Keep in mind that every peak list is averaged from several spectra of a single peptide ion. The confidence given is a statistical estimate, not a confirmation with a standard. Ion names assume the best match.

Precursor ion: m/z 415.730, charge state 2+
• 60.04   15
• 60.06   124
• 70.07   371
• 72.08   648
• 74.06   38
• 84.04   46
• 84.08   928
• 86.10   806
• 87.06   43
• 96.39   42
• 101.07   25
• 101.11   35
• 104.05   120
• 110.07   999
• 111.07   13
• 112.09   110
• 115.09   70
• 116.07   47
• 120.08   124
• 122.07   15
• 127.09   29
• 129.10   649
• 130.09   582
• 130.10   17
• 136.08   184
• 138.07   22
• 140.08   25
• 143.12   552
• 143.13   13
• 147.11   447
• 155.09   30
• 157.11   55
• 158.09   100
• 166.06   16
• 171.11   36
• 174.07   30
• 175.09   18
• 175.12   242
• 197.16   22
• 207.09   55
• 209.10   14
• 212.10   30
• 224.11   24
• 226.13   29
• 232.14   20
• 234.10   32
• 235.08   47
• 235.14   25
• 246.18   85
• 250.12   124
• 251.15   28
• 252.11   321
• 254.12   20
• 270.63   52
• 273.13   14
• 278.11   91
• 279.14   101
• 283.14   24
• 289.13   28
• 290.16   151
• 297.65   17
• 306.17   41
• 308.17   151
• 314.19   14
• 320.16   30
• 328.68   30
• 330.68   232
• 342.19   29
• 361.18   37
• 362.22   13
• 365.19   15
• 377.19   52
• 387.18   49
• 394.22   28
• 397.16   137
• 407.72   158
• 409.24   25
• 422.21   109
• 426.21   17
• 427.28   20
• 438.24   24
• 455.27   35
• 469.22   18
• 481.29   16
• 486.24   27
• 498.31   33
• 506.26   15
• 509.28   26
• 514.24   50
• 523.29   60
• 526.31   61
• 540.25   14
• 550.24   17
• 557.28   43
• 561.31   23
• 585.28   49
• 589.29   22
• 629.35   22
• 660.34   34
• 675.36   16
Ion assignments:
immonium V 72.08
immonium K-NH3 84.08
immonium L/I 86.10
immonium N 87.06
immonium K 101.11
immonium H 110.07
y1-H2O+ 129.10
y1-NH3+ 130.09
immonium Y 136.08
a2+ 143.12
y1+ 147.11
b2+ 171.11
internal-HN-CO 224.11
y2+ 246.18
internal-NY-CO 250.12
internal-LH 251.15
internal-HN 252.11
internal-NY 278.11
b3-H2O+ 290.16
b3+ 308.17
y5++ 330.68
internal-LHN 365.19
internal-NYV 377.19
a4+ 394.22
y3+ 409.24
b4+ 422.21
y4-NH3+ 506.26
internal-HNYV 514.24
y4+ 523.29
a5+ 557.28
b5+ 585.28
y5+ 660.34
Peptide: GLHNYVK
Conf.: 98%
PTMs: none; Molecular formula: C38H59N11O10; Share of listed intensity explained: 70%; Source protein: Lipopolysaccharide export system permease protein LptG (lptG, P0ADC6); Protein positions: 253-259; Order not shown by the fragments: G1-L2

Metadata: The sample under study is from Escherichia coli. Acquired with HCD fragmentation.